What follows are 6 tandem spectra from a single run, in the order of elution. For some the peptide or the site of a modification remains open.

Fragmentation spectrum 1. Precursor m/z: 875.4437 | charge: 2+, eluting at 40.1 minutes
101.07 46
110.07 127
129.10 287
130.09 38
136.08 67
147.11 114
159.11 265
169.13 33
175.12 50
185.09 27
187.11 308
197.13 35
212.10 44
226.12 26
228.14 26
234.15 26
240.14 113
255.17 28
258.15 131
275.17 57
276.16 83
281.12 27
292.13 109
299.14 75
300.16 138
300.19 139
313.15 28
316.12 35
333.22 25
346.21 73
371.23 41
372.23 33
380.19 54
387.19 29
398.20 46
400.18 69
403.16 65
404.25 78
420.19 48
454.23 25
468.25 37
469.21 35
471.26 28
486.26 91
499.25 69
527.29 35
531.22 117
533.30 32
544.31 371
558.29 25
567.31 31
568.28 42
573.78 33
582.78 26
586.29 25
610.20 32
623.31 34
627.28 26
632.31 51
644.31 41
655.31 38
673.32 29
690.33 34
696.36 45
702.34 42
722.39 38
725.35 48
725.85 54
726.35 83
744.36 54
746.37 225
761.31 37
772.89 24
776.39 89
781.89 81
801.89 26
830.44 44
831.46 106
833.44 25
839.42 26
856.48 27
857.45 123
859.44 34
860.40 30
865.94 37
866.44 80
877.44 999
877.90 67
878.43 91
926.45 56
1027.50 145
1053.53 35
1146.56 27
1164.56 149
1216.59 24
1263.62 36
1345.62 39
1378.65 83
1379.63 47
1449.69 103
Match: unassigned
A peptide near this m/z would explain some peaks: SVIADVHTTEYEKEK, 2+, precursor 874.94. Ions: 147.11 y1, 187.11 b2, 276.16 y2, 300.19 b3, 371.23 b4, 404.25 y3, 486.26 b5, 696.36 y5, 926.45 y7, 1027.50 y8, 1053.53 b10, 1164.56 y9, 1216.59 b11, 1263.62 y10, 1345.62 b12, 1378.65 y11, 1449.69 y12

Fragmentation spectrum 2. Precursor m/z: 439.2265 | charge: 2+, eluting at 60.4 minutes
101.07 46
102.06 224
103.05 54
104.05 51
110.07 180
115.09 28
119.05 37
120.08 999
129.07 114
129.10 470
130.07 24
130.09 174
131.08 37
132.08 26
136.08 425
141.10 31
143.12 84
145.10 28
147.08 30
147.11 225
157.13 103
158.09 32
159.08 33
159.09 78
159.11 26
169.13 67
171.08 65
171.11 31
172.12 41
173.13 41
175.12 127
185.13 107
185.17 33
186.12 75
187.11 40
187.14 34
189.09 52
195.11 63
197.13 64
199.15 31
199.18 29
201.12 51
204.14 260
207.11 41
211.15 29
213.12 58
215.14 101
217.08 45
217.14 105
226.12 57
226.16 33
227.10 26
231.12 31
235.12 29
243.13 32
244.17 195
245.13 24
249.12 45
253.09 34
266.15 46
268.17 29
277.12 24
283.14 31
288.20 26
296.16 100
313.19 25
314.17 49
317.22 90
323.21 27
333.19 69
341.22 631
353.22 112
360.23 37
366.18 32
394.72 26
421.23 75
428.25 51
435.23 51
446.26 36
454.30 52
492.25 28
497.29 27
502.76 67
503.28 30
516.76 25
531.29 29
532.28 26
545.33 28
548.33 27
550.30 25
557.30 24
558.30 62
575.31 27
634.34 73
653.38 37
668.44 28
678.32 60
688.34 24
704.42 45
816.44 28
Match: none found

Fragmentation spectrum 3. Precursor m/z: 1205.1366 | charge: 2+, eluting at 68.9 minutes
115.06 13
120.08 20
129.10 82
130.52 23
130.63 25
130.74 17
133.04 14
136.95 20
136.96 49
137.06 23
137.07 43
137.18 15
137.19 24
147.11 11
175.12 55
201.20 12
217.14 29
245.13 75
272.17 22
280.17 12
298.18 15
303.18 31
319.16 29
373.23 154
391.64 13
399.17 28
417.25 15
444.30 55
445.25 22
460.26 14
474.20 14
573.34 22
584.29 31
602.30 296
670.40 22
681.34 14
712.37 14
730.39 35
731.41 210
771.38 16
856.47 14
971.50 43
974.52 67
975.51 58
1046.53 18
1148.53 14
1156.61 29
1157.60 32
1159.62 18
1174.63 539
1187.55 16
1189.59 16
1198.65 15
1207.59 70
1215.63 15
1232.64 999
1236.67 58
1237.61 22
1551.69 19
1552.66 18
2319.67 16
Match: not identified

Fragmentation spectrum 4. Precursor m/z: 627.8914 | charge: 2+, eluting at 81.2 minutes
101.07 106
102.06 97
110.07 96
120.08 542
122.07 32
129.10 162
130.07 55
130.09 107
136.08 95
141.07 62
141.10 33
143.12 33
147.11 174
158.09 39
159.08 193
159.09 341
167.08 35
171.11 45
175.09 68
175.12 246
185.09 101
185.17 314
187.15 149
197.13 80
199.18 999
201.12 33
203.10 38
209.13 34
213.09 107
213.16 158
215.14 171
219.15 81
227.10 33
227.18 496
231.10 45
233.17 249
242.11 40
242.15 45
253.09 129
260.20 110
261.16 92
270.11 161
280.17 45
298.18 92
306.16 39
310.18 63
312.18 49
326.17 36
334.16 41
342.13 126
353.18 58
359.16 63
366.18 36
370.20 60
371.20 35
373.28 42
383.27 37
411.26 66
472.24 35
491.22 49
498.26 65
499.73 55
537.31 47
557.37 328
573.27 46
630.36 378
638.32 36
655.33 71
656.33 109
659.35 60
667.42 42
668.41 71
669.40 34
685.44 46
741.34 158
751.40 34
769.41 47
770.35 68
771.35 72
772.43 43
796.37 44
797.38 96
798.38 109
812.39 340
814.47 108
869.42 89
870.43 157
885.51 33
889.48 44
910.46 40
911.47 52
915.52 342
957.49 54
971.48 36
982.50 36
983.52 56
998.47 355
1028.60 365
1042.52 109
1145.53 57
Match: IIITEQPSLIK [99%]
Matched intensity: 33%
Source protein: Sphingosine hydroxylase (SUR2, Q5A0J3)
Residues whose order the peaks leave open: E5-Q6, P7-S8
Identified fragments: 101.07 imm. Q, 102.06 imm. E, 129.10 y1-H2O, 130.09 y1-NH3, 147.11 y1, 199.18 a2, 227.18 b2, 260.20 y2, 280.17 int PSL-H2O, 298.18 int PSL, 359.16 int TEQ, 373.28 y3, 411.26 int PSLI, 472.24 int ITEQ, 557.37 y5, 667.42 y6-H2O, 668.41 y6-NH3, 814.47 y7, 915.52 y8, 1028.60 y9

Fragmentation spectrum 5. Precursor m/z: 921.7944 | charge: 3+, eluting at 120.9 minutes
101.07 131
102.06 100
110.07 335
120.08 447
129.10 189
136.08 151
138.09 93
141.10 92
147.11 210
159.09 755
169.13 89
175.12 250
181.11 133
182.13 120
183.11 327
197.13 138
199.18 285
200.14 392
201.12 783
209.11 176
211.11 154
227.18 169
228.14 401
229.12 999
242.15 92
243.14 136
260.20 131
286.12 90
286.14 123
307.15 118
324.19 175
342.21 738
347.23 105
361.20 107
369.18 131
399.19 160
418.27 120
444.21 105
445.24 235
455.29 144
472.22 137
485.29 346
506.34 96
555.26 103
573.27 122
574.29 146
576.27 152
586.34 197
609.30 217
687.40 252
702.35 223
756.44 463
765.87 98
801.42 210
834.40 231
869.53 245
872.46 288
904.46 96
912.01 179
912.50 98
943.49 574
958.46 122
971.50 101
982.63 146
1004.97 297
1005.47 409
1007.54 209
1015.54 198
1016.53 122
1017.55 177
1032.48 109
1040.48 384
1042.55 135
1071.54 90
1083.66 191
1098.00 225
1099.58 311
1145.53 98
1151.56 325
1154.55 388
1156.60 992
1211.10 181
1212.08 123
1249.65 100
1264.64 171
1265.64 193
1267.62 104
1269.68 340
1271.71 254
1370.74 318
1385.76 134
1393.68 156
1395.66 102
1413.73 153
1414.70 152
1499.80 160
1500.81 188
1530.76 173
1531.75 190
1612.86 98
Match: unassigned
A peptide near this m/z would explain some peaks: QVINNGMTLLGLTPVNR, 2+, precursor 920.51. Ions: 175.12 y1, 228.14 b2, 971.50 b9, 1083.66 y10, 1271.71 y12, 1385.76 y13, 1499.80 y14

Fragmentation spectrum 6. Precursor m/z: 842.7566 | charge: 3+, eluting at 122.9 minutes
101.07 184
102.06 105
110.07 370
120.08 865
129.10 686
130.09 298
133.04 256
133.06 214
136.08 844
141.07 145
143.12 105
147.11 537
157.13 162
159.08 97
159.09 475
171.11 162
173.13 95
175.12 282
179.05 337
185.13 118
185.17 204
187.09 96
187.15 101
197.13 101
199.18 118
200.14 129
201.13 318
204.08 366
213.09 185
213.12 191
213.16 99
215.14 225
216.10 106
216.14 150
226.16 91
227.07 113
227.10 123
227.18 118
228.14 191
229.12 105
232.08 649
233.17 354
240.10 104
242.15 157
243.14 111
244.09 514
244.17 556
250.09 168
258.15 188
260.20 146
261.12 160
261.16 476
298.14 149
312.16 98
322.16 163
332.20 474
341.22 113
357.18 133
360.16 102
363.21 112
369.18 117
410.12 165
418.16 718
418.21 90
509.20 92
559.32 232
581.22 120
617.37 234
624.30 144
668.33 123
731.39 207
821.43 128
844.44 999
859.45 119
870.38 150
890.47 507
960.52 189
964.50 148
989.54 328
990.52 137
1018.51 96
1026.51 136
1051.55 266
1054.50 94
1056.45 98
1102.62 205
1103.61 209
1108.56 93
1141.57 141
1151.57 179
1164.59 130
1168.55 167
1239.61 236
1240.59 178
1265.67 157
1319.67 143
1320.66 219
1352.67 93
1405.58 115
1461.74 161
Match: unidentified

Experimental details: Origin (species): Candida albicans. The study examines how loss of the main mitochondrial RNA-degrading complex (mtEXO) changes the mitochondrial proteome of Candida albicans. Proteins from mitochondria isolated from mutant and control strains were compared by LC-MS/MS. Recorded for this sample: material: isolated mitochondria; extract: FASP trypsin digest. Digestion enzyme: trypsin. Setup: LTQ Orbitrap Elite, HCD.